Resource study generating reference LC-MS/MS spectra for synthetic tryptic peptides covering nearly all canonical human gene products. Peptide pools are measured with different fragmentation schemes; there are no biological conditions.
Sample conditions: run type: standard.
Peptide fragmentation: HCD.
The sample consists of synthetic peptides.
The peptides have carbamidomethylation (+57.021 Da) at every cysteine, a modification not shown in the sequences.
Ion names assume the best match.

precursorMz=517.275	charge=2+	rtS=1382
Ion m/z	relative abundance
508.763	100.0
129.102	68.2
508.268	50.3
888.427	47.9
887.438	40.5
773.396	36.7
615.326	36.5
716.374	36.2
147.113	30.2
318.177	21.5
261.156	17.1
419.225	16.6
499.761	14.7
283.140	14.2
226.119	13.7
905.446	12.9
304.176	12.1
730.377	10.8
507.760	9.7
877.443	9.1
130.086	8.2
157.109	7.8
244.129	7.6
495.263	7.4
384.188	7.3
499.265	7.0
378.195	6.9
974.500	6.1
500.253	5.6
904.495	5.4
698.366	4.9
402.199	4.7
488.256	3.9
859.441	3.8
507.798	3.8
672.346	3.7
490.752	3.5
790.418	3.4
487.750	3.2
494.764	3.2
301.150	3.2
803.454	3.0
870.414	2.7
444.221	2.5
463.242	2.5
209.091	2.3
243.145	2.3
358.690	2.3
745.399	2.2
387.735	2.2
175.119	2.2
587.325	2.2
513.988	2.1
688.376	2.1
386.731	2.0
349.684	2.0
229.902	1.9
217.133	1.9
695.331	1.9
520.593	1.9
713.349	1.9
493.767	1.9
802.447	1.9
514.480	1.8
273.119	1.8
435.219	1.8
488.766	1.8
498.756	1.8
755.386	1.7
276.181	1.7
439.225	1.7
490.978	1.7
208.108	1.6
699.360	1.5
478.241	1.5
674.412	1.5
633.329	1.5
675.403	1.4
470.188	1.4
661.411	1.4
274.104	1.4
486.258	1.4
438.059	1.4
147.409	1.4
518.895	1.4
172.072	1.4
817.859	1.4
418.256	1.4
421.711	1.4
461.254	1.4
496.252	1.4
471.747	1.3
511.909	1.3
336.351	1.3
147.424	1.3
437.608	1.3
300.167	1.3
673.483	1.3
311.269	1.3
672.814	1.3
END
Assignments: 147.113 is y1 +K, 261.156 is y2 +N, 318.177 is y3 +G, 419.225 is y4 +T, 730.377 is y7 +PDV, 877.443 is y8 +F, 439.225 is y8^2, 304.176 is b2 +RF, 615.326 is b5 +PDV, 716.374 is b6 +T, 358.690 is b6^2, 773.396 is b7 +G, 887.438 is b8 +N, 444.221 is b8^2, 129.102 is y1-H2O, 130.086 is y1-NH3, 243.145 is y2-H2O, 244.129 is y2-NH3, 300.167 is y3-H2O, 301.150 is y3-NH3, 402.199 is y4-NH3, 713.349 is y7-NH3, 698.366 is b6-H2O, 349.684 is b6-H2O^2, 755.386 is b7-H2O, 378.195 is b7-H2O^2, 870.414 is b8-NH3, 435.219 is b8-H2O^2, 276.181 is a2, 688.376 is a6, 745.399 is a7, 859.441 is a8, 508.268 is prec-H2O^2, 508.763 is prec-NH3^2, 172.072 is internal GN, 273.119 is internal TGN
Interpretation: RFPDVTGNK (prob. 99%)
PTMs: none
Formula: C45H72N14O14
Monoisotopic mass: 1032.5352 Da
Share of listed intensity explained: 68%
Residues whose order the peaks leave open: P3-V5